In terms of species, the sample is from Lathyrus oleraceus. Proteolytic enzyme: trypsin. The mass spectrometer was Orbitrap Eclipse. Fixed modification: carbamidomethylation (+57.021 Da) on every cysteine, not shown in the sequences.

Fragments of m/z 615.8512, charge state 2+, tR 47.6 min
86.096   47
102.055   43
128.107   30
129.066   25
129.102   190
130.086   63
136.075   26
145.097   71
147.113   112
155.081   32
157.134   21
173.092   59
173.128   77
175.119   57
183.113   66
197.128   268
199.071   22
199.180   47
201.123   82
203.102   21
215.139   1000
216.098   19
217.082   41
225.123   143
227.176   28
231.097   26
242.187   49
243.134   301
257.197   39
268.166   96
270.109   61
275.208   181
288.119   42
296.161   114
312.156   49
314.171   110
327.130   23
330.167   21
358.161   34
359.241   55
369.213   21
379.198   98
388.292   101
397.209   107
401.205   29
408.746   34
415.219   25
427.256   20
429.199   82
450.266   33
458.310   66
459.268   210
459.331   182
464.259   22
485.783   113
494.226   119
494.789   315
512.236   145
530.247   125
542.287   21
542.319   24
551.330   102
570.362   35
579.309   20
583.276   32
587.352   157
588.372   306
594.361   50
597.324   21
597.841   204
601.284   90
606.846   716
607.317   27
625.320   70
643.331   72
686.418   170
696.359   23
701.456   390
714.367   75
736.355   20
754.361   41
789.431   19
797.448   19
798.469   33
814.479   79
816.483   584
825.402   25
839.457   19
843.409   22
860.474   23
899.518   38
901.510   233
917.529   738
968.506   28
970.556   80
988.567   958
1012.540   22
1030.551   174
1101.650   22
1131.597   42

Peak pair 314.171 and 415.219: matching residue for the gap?
The gap amounts to 101.048; the matching residue is threonine (T) at residue mass 101.048.

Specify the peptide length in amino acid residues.
Peptide length = 11 residues.

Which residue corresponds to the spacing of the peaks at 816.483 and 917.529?
The spacing comes out at 101.046. That corresponds to threonine (T), residue mass 101.048.

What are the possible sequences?
ELATDIEALKK (confidence 99%)

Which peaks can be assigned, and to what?
215.139: a2, 988.567: y9, 917.529: y8, 606.846: parent-H2O(2+), 816.483: y7, 701.456: y6, 494.789: y9(2+), 588.372: y5, 243.134: b2, 459.268: y8(2+), 129.102: y1-H2O, 459.331: y4, 275.208: y2, 512.236: b5-H2O, 225.123: b2-H2O, 530.247: b5, 296.161: b3-H2O, 485.783: y9-H2O(2+), 147.113: y1, 314.171: b3, 397.209: b4-H2O, 551.330: y10(2+), 388.292: y3, 429.199: DIEA internal, 970.556: y9-H2O, 643.331: b6, 145.097: AT-CO internal, 625.320: b6-H2O, 130.086: y1-NH3, 270.109: ATD-H2O internal, 173.092: AT internal, 242.187: LK internal, 312.156: TDI-H2O internal, 86.096: imm L/I, 102.055: a1, 288.119: ATD internal, 217.082: TD internal, 754.361: b7-H2O, 257.197: y2-H2O, 899.518: y8-H2O, 570.362: y5-H2O, 358.161: DIE internal, 408.746: y7(2+), 798.469: y7-H2O, 450.266: y8-H2O(2+), 155.081: AT-H2O internal, 401.205: LATD internal, 415.219: b4, 825.402: b8-H2O, 542.319: y10-H2O(2+), 843.409: b8, 199.071: TD-H2O internal, 1101.650: y10, 330.167: TDI internal, 427.256: IEAL internal

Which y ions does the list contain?
y1, y2, y3, y4, y5, y6, y7, y8, y9 and y10.

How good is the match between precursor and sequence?
Against the calculated m/z of 615.8506, the error is +0.9 ppm.

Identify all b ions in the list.
b2, b3, b4, b5, b6 and b8.

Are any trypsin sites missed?
1, located after K10.